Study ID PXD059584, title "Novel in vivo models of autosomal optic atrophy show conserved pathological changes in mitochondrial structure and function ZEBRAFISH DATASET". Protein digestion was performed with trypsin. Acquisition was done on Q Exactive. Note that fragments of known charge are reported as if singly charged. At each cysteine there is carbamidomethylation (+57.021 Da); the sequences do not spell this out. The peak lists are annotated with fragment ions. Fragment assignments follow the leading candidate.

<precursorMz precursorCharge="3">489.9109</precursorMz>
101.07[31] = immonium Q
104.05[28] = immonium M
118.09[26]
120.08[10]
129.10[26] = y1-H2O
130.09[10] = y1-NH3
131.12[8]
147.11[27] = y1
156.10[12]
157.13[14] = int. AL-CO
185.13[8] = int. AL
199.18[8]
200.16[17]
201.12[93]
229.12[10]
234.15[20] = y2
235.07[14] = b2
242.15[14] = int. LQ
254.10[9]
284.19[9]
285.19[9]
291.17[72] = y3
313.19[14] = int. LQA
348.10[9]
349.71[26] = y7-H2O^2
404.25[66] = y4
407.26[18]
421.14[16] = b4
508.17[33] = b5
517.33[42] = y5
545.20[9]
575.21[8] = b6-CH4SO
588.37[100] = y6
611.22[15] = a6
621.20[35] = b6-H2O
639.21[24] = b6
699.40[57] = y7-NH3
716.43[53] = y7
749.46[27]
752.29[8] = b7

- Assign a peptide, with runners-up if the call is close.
  M(ox)SADSMLQALLGSK
P(correct): 99%

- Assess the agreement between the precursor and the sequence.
  Expected m/z 489.9109; deviation 0.0 ppm.

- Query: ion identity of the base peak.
  The signal at m/z 588.37 corresponds to y6, namely the last 6 residues (ALLGSK), charge 1+.

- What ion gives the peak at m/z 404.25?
  The annotation at m/z 404.25 is y4, which stands for the last 4 residues (LGSK), charge 1+.

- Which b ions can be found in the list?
  b2, b4, b5, b6 and b7.